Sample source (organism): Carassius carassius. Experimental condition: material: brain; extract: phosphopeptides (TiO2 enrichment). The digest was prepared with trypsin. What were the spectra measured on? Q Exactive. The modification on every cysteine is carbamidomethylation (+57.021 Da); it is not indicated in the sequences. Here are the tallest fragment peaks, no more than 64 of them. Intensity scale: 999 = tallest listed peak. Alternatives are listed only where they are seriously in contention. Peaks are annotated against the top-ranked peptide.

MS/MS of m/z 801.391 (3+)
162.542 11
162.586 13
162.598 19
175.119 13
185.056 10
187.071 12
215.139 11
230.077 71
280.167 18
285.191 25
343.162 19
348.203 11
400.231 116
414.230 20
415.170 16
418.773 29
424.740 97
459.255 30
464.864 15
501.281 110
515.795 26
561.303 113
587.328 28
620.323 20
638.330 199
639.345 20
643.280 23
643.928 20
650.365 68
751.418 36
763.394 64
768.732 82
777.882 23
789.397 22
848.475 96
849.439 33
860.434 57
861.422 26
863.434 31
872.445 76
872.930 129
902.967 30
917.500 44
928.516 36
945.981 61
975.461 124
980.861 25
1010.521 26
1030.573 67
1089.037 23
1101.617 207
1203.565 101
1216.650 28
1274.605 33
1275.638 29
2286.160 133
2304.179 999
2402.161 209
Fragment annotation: 175.119 (y1) | 187.071 (AD internal) | 285.191 (b3) | 348.203 (PIH internal) | 400.231 (y3) | 414.230 (b4) | 424.740 (y7++) | 459.255 (y8-H3PO4++) | 501.281 (y4) | 515.795 (y9-H3PO4++) | 561.303 (b5) | 620.323 (y5-H2O) | 638.330 (y5) | 751.418 (y6) | 768.732 (precursor-H3PO4+++) | 789.397 (b7) | 848.475 (y7) | 860.434 (b8) | 872.445 (y16-H3PO4++) | 917.500 (y8-H3PO4) | 945.981 (y17-H3PO4++) | 975.461 (b9) | 1030.573 (y9-H3PO4) | 1101.617 (y10-H3PO4) | 1203.565 (b11) | 1216.650 (y11-H3PO4) | 1274.605 (b12) | 2402.161 (precursor)
Candidates:
* KGVEFPMADLDALS[Phospho]PIHTPQR - 0.99
Molecular formula: C103H165N28O34PS; Bond coverage: 14 of 20; Source protein: TOM1-like protein 2 isoform X1 (LOC113046627, A0A6P6JTR1); Observed mass: 2401.151 Da; Order not shown by the fragments: K1-V3, P6-M7, L10-D11, L13-S14, P19-Q20